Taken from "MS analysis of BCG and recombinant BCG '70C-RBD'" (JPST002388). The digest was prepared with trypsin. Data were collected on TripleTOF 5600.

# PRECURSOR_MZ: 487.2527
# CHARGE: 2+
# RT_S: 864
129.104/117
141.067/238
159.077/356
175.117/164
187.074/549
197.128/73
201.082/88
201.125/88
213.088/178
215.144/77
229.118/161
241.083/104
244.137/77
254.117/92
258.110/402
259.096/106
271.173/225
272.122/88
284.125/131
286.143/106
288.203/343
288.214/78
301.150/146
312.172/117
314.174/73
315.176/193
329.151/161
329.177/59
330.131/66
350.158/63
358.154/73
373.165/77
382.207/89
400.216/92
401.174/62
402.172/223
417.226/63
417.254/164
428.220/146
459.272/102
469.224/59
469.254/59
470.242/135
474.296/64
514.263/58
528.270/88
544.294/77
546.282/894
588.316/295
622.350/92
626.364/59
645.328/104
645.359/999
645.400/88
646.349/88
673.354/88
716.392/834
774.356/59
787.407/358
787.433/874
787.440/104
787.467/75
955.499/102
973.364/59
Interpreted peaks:
175.117: y1 +R
288.203: y2 +I
417.254: y3 +E
546.282: y4 +E
645.359: y5 +V
716.392: y6 +A
787.433: y7 +A
187.074: b2 +GE
258.110: b3 +A
329.151: b4 +A
428.220: b5 +V
271.173: y2-NH3
400.216: y3-NH3
528.270: y4-H2O
314.174: y5-H2O++
159.077: a2
301.150: a4
201.125: int VE-CO
229.118: int VE
241.083: int EE-H2O
254.117: int EAA-H2O
259.096: int EE
272.122: int EAA
Top hit: GEAAVEEIR
Confidence: 0.90
Modified residues: none; Formula: C40H68N12O16; Monoisotopic mass: 972.4876 Da; Explained intensity: 62%; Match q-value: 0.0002